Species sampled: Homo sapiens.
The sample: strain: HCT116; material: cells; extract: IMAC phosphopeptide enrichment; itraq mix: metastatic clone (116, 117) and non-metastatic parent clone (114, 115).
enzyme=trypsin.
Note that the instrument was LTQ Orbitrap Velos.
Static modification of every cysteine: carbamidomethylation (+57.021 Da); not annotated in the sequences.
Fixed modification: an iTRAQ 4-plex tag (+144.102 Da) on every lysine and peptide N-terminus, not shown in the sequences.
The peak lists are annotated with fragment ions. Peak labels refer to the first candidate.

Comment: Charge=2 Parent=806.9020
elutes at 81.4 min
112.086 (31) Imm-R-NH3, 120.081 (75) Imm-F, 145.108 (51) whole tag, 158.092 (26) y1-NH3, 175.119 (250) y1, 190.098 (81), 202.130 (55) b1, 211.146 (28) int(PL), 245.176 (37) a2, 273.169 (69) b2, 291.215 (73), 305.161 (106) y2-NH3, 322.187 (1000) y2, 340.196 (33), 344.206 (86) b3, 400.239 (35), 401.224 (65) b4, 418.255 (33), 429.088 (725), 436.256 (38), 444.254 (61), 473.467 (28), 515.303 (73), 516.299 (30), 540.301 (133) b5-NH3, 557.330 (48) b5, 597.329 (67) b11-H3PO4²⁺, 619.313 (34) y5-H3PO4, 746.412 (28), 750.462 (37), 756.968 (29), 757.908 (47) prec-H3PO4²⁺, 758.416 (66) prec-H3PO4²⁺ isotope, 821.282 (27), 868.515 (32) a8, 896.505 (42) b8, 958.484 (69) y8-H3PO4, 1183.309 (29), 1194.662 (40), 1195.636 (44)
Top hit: GAAGRPLELS[Phospho]DFR
Estimated probability: 0.99
Could also be: none in contention
Modified residues: phosphorylation on S10 | Formula: C64[13C]3H110N20[15N]O23P | Theoretical neutral mass: 1611.7892 Da | Precursor mass error: +0.1 ppm | Cleavages seen: 8 of 12 | Precursor neutral mass: 1611.789 Da